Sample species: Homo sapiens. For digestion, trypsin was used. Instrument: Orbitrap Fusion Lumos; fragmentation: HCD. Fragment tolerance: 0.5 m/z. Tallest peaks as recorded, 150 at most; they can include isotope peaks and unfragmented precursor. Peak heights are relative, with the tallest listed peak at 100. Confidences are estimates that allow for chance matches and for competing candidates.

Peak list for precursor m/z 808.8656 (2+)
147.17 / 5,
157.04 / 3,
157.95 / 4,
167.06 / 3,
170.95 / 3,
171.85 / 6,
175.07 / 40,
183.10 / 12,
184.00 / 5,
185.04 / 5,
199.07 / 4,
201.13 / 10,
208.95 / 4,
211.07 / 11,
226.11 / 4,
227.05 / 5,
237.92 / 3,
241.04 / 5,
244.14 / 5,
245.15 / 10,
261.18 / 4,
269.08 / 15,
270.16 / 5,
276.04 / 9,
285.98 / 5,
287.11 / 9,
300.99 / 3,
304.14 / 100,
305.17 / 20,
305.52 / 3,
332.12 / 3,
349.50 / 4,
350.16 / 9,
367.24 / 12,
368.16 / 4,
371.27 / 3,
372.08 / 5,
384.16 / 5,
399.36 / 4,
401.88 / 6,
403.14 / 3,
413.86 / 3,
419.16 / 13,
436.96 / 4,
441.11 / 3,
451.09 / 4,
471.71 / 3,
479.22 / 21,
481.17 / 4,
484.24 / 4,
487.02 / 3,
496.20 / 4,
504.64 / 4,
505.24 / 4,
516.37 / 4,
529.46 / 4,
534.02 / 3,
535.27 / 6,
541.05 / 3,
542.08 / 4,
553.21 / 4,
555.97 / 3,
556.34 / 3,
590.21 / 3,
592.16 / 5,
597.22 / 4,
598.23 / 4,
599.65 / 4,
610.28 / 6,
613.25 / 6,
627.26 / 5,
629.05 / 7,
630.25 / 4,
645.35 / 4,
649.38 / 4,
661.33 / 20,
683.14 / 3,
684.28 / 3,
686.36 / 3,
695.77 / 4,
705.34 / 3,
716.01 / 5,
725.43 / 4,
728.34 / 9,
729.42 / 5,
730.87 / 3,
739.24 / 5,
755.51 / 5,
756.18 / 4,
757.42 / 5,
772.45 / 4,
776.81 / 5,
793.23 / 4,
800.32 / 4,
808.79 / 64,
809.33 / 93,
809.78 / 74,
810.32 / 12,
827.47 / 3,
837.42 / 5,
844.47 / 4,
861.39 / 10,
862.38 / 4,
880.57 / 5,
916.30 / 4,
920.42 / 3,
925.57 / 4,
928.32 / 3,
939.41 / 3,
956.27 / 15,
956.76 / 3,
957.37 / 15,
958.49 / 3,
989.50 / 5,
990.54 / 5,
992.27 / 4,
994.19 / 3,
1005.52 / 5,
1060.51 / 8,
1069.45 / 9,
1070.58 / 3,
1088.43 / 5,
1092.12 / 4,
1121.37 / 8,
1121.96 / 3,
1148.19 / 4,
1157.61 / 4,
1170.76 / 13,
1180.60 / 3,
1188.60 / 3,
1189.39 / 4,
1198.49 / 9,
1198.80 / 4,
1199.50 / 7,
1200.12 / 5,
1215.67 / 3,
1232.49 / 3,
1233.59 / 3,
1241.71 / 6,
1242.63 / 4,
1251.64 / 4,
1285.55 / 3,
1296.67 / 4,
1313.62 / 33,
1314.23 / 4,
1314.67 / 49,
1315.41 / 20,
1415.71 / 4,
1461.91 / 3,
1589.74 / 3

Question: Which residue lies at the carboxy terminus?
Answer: The residue is arginine (R).

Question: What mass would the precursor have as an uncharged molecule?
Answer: The value is 1615.717 Da, the product of (m/z − 1.00728) and 2.

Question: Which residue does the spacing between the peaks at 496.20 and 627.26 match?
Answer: Gap of 131.06 observed, consistent with residue mass 131.04 for methionine (M).

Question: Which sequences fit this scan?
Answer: [Gln->pyro-Glu]-QVREMEAELEDER (confidence 0.99)

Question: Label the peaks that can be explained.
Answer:
304.14,y2
175.07,y1
1313.62,b11
479.22,b4-NH3
661.33,y5
956.27,b8
419.16,y3
183.10,a2
367.24,b3
211.07,b2
861.39,y7
350.16,b3-NH3
1069.45,b9
728.34,a6
287.11,y2-NH3
1198.49,b10
1121.37,y9
610.28,b5-NH3
627.26,b5
739.24,b6-NH3
862.38,y7 13C
496.20,b4
368.16,b3 13C
1180.60,b10-H2O
1232.49,y10-H2O
939.41,b8-NH3
1070.58,b9 13C
157.04,y1-H2O
1233.59,y10-H2O 13C

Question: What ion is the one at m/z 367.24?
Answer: m/z 367.24 = b3; the first 3 residues (QVR), charge 1+.

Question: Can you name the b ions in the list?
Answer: b2, b3, b4, b5, b8, b9, b10 and b11.

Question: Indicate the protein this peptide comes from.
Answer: Myosin-9 (MYH9, P35579), residues 1590 to 1602.